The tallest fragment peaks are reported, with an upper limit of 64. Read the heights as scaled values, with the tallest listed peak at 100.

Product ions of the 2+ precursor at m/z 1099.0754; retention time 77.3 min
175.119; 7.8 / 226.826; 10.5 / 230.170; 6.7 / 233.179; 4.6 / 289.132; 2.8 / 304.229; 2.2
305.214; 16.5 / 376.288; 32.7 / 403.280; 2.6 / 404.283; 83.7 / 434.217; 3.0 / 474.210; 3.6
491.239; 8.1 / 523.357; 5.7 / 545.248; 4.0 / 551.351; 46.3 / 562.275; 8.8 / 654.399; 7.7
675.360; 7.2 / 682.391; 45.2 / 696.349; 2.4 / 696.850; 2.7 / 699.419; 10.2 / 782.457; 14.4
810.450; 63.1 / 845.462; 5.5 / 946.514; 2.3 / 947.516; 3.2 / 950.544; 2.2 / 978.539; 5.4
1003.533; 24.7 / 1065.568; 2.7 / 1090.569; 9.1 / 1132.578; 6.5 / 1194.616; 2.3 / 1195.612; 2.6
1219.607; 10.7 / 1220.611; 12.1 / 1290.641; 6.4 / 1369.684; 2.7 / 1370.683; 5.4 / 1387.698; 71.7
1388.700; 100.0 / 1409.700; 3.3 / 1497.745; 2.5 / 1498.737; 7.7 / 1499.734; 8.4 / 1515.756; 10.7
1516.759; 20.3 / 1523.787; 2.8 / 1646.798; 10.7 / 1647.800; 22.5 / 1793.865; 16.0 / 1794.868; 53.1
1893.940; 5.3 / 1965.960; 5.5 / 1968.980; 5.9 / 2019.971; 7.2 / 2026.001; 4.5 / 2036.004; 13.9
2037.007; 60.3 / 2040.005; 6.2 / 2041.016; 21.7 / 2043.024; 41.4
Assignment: [TMTpro]-VFMQPASEGTGIIAGGAMR
Probability correct: 0.99
Alternative assignments: nothing close
PTMs: a TMTpro tag on the N-terminus
Formula: C89[13C]7H158N24[15N]2O28S2
Precursor error: +0.3 ppm
Intensity explained: 69%
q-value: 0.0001
Precursor neutral mass: 2196.136 Da
Peak annotations:
mz,ion
175.119,y1
289.132,y2-NH3
305.214,intact tag
376.288,a1
404.283,b1
434.217,y4
474.210,y5-NH3
491.239,y5
523.357,a2
545.248,y6-NH3
551.351,b2
562.275,y6
654.399,a3
675.360,y7
682.391,b3
782.457,a4
810.450,b4
845.462,y9
946.514,y10
950.544,a6
978.539,b6
1003.533,y11
1065.568,b7
1090.569,precursor-NH3(2+)
1132.578,y12
1194.616,b8
1195.612,b8 13C
1219.607,y13
1220.611,y13 13C
1290.641,y14
1369.684,y15-H2O
1370.683,y15-NH3
1387.698,y15
1388.700,y15 13C
1409.700,b11
1497.745,y16-H2O
1498.737,y16-NH3
1499.734,y16-NH3 13C
1515.756,y16
1646.798,y17
1793.865,y18

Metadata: For digestion, trypsin was used. Acquisition was done on Orbitrap Fusion Lumos.